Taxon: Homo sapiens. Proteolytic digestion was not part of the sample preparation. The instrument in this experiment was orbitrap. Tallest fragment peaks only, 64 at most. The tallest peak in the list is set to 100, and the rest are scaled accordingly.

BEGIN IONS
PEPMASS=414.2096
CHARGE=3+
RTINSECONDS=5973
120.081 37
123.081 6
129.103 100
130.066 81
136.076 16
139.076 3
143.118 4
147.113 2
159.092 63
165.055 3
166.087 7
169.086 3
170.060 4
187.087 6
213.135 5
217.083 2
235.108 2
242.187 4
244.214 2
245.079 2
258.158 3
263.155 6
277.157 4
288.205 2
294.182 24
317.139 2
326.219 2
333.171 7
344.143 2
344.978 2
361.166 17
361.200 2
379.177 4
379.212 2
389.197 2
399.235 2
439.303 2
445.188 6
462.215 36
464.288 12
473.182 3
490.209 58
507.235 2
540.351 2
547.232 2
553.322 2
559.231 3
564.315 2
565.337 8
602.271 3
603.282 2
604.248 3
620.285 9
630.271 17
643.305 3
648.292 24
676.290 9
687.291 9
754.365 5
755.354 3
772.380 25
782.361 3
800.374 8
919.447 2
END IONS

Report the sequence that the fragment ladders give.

The precursor at m/z 414.2096 with charge 3+ has a neutral mass of 1239.607 Da.

The y series goes from the C-terminus, and its starting value is water plus a proton (19.018):
y1 166.087: +147.069 = F
y2 294.182: +128.095 = K
y4 464.288: +170.106 = tentatively A + V, or G + L/I, order unknown
y5 565.337: +101.049 = T
Between the last y ion and the whole peptide (MH+): 675.28 = residues left unassigned

Stepping through the b ions from the N-terminus, beginning from a proton (1.007):
b2 258.158: +257.151 = tentatively E + K, or R + T, order unknown
b3 361.166: +103.008 = C
b4 490.209: +129.043 = E
b5 676.290: +186.081 = W

From these steps alone: <257.151>CEWT<170.106>KF.

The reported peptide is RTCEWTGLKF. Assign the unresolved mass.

RT accounts for the 257.151 gap (calc. 257.149).
GL accounts for the 170.106 gap (calc. 170.106).
Its calculated mass is 1239.607 Da, and the precursor gives 1239.607.

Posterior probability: 0.99
Explained peaks:
- 120.08: immonium F
- 159.09: immonium W
- 166.09: y1
- 258.16: b2
- 277.16: y2-17
- 294.18: y2
- 333.17: a3
- 344.14: b3-17
- 361.17: b3
- 462.22: a4
- 464.29: y4
- 473.18: b4-17
- 490.21: b4
- 565.34: y5
- 648.29: a5
- 676.29: b5